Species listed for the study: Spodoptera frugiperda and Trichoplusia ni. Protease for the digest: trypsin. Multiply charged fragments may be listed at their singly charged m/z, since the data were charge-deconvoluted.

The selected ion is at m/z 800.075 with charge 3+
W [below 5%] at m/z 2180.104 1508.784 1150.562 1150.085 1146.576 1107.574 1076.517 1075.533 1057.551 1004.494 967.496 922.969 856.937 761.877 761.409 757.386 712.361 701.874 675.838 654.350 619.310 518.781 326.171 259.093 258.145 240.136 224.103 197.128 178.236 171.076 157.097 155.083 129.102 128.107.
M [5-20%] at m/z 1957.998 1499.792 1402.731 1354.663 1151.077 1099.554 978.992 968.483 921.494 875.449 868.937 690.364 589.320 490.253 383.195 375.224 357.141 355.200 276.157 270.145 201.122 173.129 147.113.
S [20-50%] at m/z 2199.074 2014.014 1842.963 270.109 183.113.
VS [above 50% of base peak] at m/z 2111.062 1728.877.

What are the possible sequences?
VTSPGDLPSRLEAAENATVDVEK (confident, 99%)

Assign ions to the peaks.
147.113 (y1+), 276.157 (y2+), 375.224 (y3+), 490.253 (y4+), 589.320 (y5+), 690.364 (y6+), 761.409 (y7+), 875.449 (y8+), 1004.494 (y9+), 1075.533 (y10+), 1146.576 (y11+), 1728.877 (y16+), 921.494 (y17++), 978.992 (y18++), 2014.014 (y19+), 2111.062 (y20+), 1099.554 (y21++), 1150.085 (y22++), 201.122 (b2+), 129.102 (y1-H2O+), 258.145 (y2-H2O+), 2180.104 (y21-H2O+), 183.113 (b2-H2O+), 270.145 (b3-H2O+), 173.129 (a2+), 155.083 (int(PG)), 270.109 (int(PGD)), 326.171 (int(DLP)), 357.141 (int(SPGD)), 383.195 (int(PGDL))

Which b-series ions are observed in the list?
b2.

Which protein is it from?
Muscle-specific protein 300 kDa isoform X1 (LOC118265080, A0A9R0F4L3, Spodoptera frugiperda), residues 7702 to 7724 (other genes whose proteins hold it: 2).

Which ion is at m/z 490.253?
Peak at m/z 490.253, assigned y4+: the last 4 residues (DVEK), charge 1+.